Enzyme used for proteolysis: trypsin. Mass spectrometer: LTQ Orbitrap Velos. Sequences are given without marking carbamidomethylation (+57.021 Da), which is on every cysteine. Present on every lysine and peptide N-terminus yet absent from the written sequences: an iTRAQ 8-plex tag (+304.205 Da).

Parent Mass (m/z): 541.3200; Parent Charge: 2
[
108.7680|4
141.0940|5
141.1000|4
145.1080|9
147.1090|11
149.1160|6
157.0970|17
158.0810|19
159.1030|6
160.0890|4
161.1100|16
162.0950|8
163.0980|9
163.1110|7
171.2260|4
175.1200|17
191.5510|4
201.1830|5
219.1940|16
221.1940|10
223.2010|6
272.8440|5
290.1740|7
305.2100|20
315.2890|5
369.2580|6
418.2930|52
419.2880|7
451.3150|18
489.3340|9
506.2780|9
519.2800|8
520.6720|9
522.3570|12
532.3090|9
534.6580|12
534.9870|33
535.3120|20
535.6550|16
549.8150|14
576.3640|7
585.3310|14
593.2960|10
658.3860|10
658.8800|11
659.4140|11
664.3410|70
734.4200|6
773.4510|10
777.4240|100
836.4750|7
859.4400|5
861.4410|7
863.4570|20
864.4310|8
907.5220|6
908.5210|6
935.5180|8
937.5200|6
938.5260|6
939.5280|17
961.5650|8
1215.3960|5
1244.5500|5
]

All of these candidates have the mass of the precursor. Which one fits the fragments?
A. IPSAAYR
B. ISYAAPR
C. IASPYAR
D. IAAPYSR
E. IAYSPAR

Select C (IASPYAR).

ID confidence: 90%
Peaks accounted for:
175.1200	y1
506.2780	y4
593.2960	y5
664.3410	y6
418.2930	b1
489.3340	b2
576.3640	b3
836.4750	b5
907.5220	b6
532.3090	parent-H2O^2
305.2100	tag ion
908.5210	b6 M+1